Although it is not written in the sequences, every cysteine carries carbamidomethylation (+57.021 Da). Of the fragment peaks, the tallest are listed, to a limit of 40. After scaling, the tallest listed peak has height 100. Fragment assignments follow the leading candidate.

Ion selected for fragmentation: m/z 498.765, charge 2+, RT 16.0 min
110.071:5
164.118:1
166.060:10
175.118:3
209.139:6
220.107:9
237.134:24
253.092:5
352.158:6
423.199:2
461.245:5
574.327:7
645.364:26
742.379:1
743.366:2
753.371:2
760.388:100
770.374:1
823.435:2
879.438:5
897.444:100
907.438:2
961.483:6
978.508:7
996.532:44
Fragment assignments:
y1: 175.118
y4: 461.245
y5: 574.327
y6: 645.364
y7: 760.388
y8: 897.444
b2: 237.134
b3: 352.158
b4: 423.199
y7-H2O: 742.379
y7-NH3: 743.366
y8-H2O: 879.438
a2: 209.139
int HD: 253.092
H immonium: 110.071
Call: VHDALNATR
ID confidence: almost certain, 99%
Formula: C41H69N15O14; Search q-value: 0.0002; Organism: Drosophila melanogaster; Measured neutral mass: 995.515 Da; Order not shown by the fragments: N6-T8

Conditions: The biological source of the sample is Drosophila melanogaster. Sample conditions: strain: S2 cells; material: nuclear extract; extract: immunoprecipitation eluate. Proteins were digested with trypsin. Spectra were acquired on Orbitrap Fusion Lumos.